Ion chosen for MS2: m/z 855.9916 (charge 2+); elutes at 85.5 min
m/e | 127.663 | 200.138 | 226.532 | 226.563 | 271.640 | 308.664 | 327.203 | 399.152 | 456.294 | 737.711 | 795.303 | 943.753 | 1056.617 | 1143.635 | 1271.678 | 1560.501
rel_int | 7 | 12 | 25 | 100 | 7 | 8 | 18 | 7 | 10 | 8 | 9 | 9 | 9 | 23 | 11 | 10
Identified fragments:
456.294 y4+
1056.617 y10+
1143.635 y11+
1271.678 y12+
327.203 b3+
Matches:
* VLNIQSTIDTGLPAIR, 0.80
* VLNIQSTIDTGLPALR, 0.10
Precursor neutral mass: 1709.969 Da

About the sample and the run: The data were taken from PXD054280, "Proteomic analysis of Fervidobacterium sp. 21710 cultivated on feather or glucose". Proteins extracted by bead-beating, short SDS-PAGE migration, single band excised, cysteines alkylated, trypsin digestion; peptides analysed on Orbitrap Exploris 480 in data-dependent mode; spectral counting. The sample: organism: Fervidobacterium sp; strain: DSM 21710; genome: CP126500. Digested with trypsin. Data were collected on Orbitrap Exploris 480.